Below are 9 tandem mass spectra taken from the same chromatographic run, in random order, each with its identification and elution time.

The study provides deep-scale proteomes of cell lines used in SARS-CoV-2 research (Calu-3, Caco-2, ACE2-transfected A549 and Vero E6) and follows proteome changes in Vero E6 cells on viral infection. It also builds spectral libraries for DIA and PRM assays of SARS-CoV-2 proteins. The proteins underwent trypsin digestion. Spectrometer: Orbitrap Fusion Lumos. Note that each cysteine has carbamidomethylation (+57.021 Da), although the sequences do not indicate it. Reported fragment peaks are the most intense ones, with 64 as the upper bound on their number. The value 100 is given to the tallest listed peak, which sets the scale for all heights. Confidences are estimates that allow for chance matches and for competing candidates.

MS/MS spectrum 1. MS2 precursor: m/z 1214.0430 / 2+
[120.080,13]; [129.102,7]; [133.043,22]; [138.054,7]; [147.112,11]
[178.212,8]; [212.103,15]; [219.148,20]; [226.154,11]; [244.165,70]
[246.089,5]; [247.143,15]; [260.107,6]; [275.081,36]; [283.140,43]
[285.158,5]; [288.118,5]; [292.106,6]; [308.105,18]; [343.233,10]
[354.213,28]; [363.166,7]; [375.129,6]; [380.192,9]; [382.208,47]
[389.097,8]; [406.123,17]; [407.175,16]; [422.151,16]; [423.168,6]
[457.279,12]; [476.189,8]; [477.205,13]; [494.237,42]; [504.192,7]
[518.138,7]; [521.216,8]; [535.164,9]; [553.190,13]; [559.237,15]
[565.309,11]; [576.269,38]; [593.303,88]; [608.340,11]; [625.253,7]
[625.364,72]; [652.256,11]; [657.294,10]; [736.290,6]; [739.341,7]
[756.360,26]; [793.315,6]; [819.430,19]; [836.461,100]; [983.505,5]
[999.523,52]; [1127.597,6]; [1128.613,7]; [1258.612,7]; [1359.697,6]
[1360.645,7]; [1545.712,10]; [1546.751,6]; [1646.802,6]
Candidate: VFCNMETGETCVYPNPANVPK
Conf.: high, 99%
Ions assigned: 836.461 y8+, 593.303 PNPANV internal, 625.364 y6+, 244.165 y2+, 999.523 y9+, 382.208 PANV internal, 283.140 NPA internal, 494.237 PNPAN internal, 275.081 CN internal, 133.043 imm C(cam), 219.148 a2+, 819.430 y8-NH3+, 308.105 FC internal, 406.123 CNM internal, 422.151 FCN internal, 407.175 b3+, 212.103 PN internal, 247.143 b2+, 553.190 FCNM internal, 120.080 imm F, 457.279 y4+, 652.256 b5+, 608.340 y6-NH3+, 147.112 y1+, 226.154 y2-H2O+, 343.233 y3+, 1545.712 y14+, 380.192 PNPA internal, 535.164 CNME internal, 521.216 b4+, 504.192 b4-NH3+, 1258.612 y11+, 129.102 y1-H2O+, 1646.802 y15+, 423.168 CVY internal, 260.107 CV internal, 246.089 NM internal, 288.118 ETG internal
Recorded at 11.4 min

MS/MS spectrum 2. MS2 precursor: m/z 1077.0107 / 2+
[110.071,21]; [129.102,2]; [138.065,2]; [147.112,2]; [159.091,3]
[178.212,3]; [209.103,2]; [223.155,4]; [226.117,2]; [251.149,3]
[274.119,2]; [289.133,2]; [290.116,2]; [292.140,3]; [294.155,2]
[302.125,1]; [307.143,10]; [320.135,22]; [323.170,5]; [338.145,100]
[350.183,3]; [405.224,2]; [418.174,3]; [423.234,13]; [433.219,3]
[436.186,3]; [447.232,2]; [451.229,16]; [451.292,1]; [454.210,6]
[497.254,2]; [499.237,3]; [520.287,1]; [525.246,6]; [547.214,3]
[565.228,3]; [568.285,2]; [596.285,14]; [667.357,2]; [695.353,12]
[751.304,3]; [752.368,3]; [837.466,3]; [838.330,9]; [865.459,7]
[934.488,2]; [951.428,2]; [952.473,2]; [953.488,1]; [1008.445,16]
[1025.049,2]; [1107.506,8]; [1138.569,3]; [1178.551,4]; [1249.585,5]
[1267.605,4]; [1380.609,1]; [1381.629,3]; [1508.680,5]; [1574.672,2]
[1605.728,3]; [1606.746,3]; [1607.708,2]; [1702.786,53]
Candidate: EAHLPPGAMAAVGLSWEECK
Conf.: high, 99%
Ions assigned: 338.145 b3+, 1702.786 y16+, 320.135 b3-H2O+, 110.071 imm H, 1008.445 y8+, 451.229 b4+, 423.234 a4+, 307.143 y2+, 838.330 y6+, 1107.506 y9+, 525.246 PPGAMA internal, 454.210 PPGAM internal, 1249.585 y11+, 323.170 PPGA internal, 1508.680 y14+, 223.155 HL-CO internal, 1178.551 y10+, 418.174 y3-H2O+, 436.186 y3+, 251.149 HL internal, 751.304 y5+, 565.228 y4+, 433.219 b4-H2O+, 1605.728 y15+, 159.091 imm W, 547.214 y4-H2O+, 289.133 y2-H2O+, 226.117 PGA internal, 147.112 y1+, 129.102 y1-H2O+, 951.428 y7+, 274.119 SW internal, 209.103 AH internal, 290.116 y2-NH3+, 1380.609 y12+
Recorded at 12.8 min

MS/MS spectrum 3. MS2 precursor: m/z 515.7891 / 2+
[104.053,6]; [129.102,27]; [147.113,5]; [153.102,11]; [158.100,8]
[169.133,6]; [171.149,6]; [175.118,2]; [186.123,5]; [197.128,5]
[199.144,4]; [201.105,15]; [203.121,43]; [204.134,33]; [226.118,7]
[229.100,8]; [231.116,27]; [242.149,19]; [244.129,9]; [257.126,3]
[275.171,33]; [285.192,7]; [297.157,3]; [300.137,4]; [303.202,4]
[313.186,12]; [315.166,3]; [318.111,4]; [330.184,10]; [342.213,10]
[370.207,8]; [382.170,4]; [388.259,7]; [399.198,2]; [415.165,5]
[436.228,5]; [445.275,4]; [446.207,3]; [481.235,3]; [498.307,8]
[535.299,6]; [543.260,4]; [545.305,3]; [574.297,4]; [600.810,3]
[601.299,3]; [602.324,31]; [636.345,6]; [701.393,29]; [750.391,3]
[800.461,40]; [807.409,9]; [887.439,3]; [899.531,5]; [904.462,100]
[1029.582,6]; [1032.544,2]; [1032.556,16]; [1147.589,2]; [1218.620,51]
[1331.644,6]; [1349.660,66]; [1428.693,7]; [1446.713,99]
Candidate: MVVVGNGAVGK
Conf.: high, 99%
Ions assigned: 203.121 a2+, 800.461 y9+, 204.134 y2+, 602.324 y7+, 701.393 y8+, 129.102 y1-H2O+, 231.116 b2+, 330.184 b3+, 370.207 VVGN internal, 285.192 y3-H2O+, 104.053 imm M, 899.531 y10+, 186.123 y2-H2O+, 147.113 y1+, 303.202 y3+, 545.305 y6+
Recorded at 7.1 min

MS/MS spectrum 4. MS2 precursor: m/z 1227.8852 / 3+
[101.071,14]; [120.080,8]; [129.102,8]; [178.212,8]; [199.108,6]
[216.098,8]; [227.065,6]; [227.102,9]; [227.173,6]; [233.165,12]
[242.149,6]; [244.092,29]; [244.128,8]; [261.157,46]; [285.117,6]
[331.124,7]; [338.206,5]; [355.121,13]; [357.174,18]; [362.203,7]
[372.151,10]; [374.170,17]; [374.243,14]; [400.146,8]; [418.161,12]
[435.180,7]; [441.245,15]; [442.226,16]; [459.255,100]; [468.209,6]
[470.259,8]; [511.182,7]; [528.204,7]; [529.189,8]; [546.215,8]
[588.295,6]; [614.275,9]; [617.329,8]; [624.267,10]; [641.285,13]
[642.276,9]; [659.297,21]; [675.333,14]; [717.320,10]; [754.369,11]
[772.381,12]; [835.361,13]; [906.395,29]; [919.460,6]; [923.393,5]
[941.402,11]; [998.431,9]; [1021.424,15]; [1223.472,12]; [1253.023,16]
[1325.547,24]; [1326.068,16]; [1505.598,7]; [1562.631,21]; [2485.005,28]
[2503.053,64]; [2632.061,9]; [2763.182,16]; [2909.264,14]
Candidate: SSQDQLLFLFPEFSQQSHGPGQSDDACSEPTNK
Conf.: high, 99%
Ions assigned: 459.255 y4+, 2503.053 y23+, 261.157 y2+, 906.395 y8+, 244.092 QD internal, 2485.005 y23-H2O+, 1325.547 y24++, 1562.631 y15+, 659.297 b6+, 357.174 DQL internal, 374.170 FPE internal, 2763.182 y25+, 442.226 y4-NH3+, 1021.424 y9+, 441.245 y4-H2O+, 374.243 LLF internal, 675.333 y6+, 101.071 imm Q, 641.285 b6-H2O+, 835.361 y7+, 772.381 b7+, 418.161 b4+, 1223.472 y11+, 754.369 b7-H2O+, 372.151 QDQ internal, 717.320 PEFSQQ internal, 642.276 b6-NH3+, 2632.061 y24-H2O+, 227.102 PE internal, 216.098 SQ internal, 470.259 DQLL internal, 529.189 b5-NH3+, 546.215 b5+, 120.080 imm F, 129.102 y1-H2O+, 400.146 b4-H2O+, 244.128 y2-NH3+, 362.203 y3+, 528.204 b5-H2O+, 331.124 SQD internal, 1505.598 y14+, 285.117 b3-H2O+, 199.108 PT internal, 242.149 QL internal, 919.460 b8+, 588.295 y5+, 227.173 LL internal
Recorded at 15.2 min

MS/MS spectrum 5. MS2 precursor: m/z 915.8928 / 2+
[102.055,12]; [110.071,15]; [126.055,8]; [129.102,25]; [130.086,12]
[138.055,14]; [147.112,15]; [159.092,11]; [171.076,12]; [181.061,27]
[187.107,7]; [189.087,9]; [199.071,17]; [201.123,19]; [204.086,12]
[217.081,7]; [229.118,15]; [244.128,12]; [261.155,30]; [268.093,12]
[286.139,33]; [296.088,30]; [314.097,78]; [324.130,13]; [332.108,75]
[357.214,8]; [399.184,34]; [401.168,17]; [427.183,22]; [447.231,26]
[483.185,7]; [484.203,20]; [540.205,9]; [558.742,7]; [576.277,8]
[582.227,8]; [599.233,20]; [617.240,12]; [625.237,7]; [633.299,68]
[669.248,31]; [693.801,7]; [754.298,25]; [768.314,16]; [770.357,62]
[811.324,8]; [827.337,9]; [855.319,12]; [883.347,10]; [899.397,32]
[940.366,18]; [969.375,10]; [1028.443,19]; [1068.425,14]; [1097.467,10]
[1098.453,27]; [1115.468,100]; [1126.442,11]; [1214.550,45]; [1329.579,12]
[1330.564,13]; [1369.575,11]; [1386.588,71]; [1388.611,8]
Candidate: ESDLGDVSEEHGEWNK
Conf.: high, 99%
Ions assigned: 1115.468 y9+, 314.097 b3-H2O+, 332.108 b3+, 1386.588 y12+, 633.299 y5+, 770.357 y6+, 1214.550 y10+, 286.139 DLG internal, 899.397 y7+, 261.155 y2+, 1098.453 y9-NH3+, 447.231 y3+, 129.102 y1-H2O+, 427.183 b4-H2O+, 599.233 b6-H2O+, 484.203 b5-H2O+, 201.123 DL-CO internal, 1028.443 y8+, 199.071 b2-H2O+, 401.168 DLGD internal, 110.071 imm H, 147.112 y1+, 229.118 DL internal, 324.130 EHG internal, 1329.579 y11+, 617.240 b6+, 244.128 y2-NH3+, 130.086 y1-NH3+, 102.055 a1+, 1369.575 y12-NH3+, 159.092 imm W, 1097.467 y9-H2O+, 189.087 a2+, 576.277 y4+, 693.801 y12++, 217.081 b2+, 483.185 SEEH internal, 187.107 VS internal
Recorded at 7.3 min

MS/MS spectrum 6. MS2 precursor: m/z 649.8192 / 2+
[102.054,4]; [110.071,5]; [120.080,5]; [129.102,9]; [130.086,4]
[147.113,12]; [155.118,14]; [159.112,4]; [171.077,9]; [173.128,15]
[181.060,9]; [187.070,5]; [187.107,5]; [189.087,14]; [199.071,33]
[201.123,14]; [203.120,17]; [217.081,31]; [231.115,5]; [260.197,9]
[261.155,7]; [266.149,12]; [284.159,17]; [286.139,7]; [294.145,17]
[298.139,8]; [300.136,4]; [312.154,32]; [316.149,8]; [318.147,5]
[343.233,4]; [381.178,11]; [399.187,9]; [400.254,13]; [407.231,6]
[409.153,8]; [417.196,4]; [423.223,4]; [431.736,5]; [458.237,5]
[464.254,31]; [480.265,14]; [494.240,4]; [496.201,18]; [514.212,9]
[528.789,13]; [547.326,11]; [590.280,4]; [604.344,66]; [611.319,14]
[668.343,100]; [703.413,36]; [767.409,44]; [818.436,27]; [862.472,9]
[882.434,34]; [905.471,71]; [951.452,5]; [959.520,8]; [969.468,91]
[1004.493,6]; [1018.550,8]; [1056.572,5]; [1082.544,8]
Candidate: ESISDVGFGM[+15.9949]LK
Conf.: high, 99%
Ions assigned: 668.343 y6+, 969.468 y9+, 905.471 y9-CH4SO+, 604.344 y6-CH4SO+, 767.409 y7+, 703.413 y7-CH4SO+, 882.434 y8+, 199.071 b2-H2O+, 312.154 b3-H2O+, 464.254 y4+, 217.081 b2+, 818.436 y8-CH4SO+, 173.128 SI-CO internal, 611.319 y5+, 189.087 a2+, 201.123 SI internal, 400.254 y4-CH4SO+, 147.113 y1+, 547.326 y5-CH4SO+, 129.102 y1-H2O+, 260.197 y2+, 399.187 b4-H2O+, 514.212 b5-H2O+, 298.139 ISD-H2O internal, 316.149 ISD internal, 1082.544 y10+, 1018.550 y10-CH4SO+, 409.153 GFGM[+15.9949] internal, 407.231 y3+, 951.452 y9-H2O+, 318.147 GM[+15.9949]L internal, 120.080 imm F, 417.196 b4+, 130.086 y1-NH3+, 343.233 y3-CH4SO+, 102.054 a1+
Recorded at 11.4 min

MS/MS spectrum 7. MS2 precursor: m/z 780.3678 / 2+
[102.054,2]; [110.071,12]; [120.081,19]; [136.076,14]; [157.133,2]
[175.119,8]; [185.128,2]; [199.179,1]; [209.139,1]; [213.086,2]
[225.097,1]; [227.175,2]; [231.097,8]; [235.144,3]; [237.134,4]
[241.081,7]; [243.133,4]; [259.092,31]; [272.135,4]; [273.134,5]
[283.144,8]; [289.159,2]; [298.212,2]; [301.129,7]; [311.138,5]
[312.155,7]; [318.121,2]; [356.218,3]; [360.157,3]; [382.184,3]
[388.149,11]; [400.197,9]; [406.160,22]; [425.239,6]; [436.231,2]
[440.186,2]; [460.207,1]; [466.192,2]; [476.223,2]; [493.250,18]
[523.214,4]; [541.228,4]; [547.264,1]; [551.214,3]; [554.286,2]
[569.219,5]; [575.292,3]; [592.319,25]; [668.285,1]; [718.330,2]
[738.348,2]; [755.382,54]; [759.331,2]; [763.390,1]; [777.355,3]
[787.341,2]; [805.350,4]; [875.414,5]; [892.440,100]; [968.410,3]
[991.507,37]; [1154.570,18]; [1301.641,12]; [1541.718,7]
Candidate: EEFYVHYVGFNR
Conf.: high, 99%
Ions assigned: 892.440 y7+, 755.382 y6+, 991.507 y8+, 259.092 b2+, 592.319 y5+, 406.160 b3+, 120.081 imm F, 1154.570 y9+, 493.250 y4+, 136.076 imm Y, 110.071 imm H, 1301.641 y10+, 388.149 b3-H2O+, 400.197 YVH internal, 231.097 a2+, 283.144 FY-CO internal, 175.119 y1+, 301.129 HY internal, 241.081 b2-H2O+, 875.414 y7-NH3+, 569.219 b4+, 311.138 FY internal, 273.134 HY-CO internal, 237.134 VH internal, 541.228 a4+, 272.135 y2-NH3+, 805.350 b6+, 551.214 b4-H2O+, 575.292 y5-NH3+, 968.410 b7+, 777.355 a6+, 738.348 y6-NH3+, 476.223 y4-NH3+, 289.159 y2+, 436.231 y3+, 787.341 b6-H2O+, 102.054 a1+, 209.139 VH-CO internal, 668.285 b5+, 547.264 FYVH internal
Recorded at 10.7 min

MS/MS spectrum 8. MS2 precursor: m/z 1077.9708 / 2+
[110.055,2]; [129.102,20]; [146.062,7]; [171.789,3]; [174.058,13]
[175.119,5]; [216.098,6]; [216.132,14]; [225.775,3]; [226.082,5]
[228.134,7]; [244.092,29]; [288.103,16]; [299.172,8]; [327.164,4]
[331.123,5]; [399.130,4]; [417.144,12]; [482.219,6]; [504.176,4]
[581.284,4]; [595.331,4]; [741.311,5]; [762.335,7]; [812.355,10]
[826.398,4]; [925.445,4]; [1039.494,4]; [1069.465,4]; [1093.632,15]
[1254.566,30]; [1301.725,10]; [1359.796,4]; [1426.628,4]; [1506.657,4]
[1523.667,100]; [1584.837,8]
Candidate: [+42.0106]-MNESKPGDSQNLACVFCR
Conf.: high, 99%
Ions assigned: 1523.667 y13+, 1254.566 y10+, 244.092 NE internal, 288.103 b2+, 216.132 SK internal, 174.058 b1+, 417.144 b3+, 812.355 y6+, 299.172 NLA internal, 228.134 NL internal, 146.062 a1+, 762.335 y13++, 216.098 SQ internal, 482.219 y3+, 175.119 y1+, 226.082 NE-H2O internal, 741.311 y5+, 331.123 NES internal, 1506.657 y13-NH3+, 399.130 b3-H2O+, 925.445 y7+, 826.398 y14++, 504.176 b4+, 1069.465 prec-NH3++, 1039.494 y8+, 1426.628 y12+, 581.284 y4+
Recorded at 11.9 min

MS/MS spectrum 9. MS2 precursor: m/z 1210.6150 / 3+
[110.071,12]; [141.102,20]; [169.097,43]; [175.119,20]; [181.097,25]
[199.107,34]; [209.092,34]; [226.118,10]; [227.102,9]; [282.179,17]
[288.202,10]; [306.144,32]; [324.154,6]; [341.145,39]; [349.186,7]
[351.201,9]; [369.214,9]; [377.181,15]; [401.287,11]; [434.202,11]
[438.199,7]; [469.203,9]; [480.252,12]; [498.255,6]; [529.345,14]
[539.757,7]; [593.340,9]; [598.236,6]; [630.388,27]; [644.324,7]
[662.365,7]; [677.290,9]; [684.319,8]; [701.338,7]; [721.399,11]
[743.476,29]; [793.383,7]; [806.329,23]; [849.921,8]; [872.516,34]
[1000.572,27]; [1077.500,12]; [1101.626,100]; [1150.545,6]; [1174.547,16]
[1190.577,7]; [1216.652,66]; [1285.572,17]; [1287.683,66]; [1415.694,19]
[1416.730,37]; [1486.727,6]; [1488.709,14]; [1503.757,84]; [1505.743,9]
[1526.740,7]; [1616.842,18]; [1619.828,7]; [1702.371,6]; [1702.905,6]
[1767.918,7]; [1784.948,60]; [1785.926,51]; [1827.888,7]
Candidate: EPPAGDQEGTALHLQTSLPALSEADTQELTQILR
Conf.: high, 99%
Ions assigned: 1101.626 y9+, 1503.757 y13+, 1216.652 y10+, 1287.683 y11+, 1784.948 y16+, 169.097 PA internal, 341.145 PAGD internal, 1416.730 y12+, 209.092 b2-H2O+, 872.516 y7+, 199.107 a2+, 306.144 b3-H2O+, 743.476 y6+, 630.388 y5+, 1000.572 y8+, 806.329 b8-H2O+, 141.102 PA-CO internal, 175.119 y1+, 1616.842 y14+, 282.179 LPA internal, 1285.572 b13-H2O+, 377.181 b4-H2O+, 529.345 y4+, 110.071 imm H, 480.252 HLQT internal, 434.202 b5-H2O+, 401.287 y3+, 226.118 PAG internal, 288.202 y2+, 469.203 PAGDQ internal, 369.214 SLPA internal, 677.290 b7-H2O+, 227.102 b2+, 438.199 PPAGD internal, 1827.888 b18-H2O+, 1767.918 y16-NH3+, 498.255 PALSE internal, 1702.371 y32++, 1486.727 y13-NH3+, 324.154 b3+
Recorded at 16.3 min